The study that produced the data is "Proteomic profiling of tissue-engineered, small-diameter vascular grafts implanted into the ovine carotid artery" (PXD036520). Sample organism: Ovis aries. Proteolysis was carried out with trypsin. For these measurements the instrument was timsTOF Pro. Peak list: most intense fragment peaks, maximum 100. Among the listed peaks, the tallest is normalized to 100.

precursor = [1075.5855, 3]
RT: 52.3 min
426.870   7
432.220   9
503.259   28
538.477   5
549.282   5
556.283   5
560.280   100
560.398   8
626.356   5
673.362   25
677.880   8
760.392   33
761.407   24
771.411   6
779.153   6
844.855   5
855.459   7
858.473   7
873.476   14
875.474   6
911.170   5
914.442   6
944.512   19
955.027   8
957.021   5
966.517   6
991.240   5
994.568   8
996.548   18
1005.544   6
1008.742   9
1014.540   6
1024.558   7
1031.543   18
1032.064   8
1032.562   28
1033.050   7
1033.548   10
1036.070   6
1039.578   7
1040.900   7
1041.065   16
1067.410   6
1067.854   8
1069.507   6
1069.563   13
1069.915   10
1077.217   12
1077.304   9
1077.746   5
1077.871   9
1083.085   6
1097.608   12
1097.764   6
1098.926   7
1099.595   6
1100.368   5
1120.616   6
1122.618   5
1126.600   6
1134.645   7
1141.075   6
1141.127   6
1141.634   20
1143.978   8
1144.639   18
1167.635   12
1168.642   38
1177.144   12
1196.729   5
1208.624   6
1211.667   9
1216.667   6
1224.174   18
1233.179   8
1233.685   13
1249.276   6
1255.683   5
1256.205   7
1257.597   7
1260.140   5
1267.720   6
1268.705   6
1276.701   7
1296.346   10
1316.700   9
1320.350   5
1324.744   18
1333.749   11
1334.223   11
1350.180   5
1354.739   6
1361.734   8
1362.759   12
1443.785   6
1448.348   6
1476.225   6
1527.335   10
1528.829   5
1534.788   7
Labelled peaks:
- y3, 432.220
- y4, 503.259
- b11-NH3^2+, 556.283
- y5, 560.280
- y6, 673.362
- b13^2+, 677.880
- y7, 760.392
- b15-NH3^2+, 761.407
- y8-H2O, 855.459
- y8, 873.476
- y9, 944.512
- b19^2+, 955.027
- b20-H2O^2+, 996.548
- b20^2+, 1005.544
- y10-NH3, 1014.540
- y10, 1031.543
- b21-H2O^2+, 1032.064
- b21-NH3^2+, 1032.562
- b21^2+, 1041.065
- p-NH3^3+, 1069.915
- b22^2+, 1097.608
- y11-H2O, 1126.600
- b23^2+, 1141.127
- y11, 1144.639
- b24-H2O^2+, 1167.635
- b25-H2O^2+, 1224.174
- b25^2+, 1233.179
- b25^2+ iso1, 1233.685
- b26^2+, 1276.701
- y13, 1316.700
- b27-NH3^2+, 1324.744
- b13, 1354.739
- b28^2+, 1361.734
Best match: VRSGESPTTNVLLSPLSVATALSALSLGAEQR [strong, 90%]
Modified residues: none; Formula: C138H238N40O48; Intensity explained: 51%; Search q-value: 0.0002; Measured neutral mass: 3223.735 Da; Stretches of unproven order: V1-L13, S14-A19, E30-R32